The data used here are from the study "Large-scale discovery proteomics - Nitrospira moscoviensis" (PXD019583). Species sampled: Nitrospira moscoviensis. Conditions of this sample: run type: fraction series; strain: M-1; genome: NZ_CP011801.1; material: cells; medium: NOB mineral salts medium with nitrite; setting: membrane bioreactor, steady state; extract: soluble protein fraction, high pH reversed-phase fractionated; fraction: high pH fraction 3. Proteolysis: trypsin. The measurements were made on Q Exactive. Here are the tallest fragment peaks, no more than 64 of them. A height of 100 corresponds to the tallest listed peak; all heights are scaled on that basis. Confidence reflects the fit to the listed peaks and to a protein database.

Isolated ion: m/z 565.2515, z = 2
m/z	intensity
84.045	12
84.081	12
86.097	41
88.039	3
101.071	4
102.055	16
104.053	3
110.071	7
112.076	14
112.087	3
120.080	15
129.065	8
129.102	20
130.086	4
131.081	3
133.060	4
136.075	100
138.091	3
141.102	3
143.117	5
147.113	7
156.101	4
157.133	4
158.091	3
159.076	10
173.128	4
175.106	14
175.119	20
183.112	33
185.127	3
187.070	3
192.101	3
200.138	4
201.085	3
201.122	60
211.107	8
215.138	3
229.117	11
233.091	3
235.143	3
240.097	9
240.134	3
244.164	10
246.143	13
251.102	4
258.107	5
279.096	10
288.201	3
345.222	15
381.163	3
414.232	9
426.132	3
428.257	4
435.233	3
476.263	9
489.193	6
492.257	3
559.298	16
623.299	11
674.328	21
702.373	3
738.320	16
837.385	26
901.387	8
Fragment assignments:
ion	m/z
imm(E-H2O)	84.045
imm(L/I)	86.097
imm(D)	88.039
a1	102.055
imm(M)	104.053
imm(R-NH3)	112.087
imm(Y)	136.075
y1-NH3	158.091
y1	175.119
a2	201.122
b2-H2O	211.107
b2	229.117
internal YD-CO	251.102
internal YD	279.096
y2	288.201
y3	345.222
internal YDM[Oxidation]	426.132
y4	476.263
b4-H2O	489.193
y5-CH4SO	559.298
y5	623.299
y6-CH4SO	674.328
y6	738.320
y7-CH4SO	837.385
y7	901.387
Matches: {"EVYDM[Oxidation]MGIR": "75%", "EVYDMM[Oxidation]GIR": "25%"}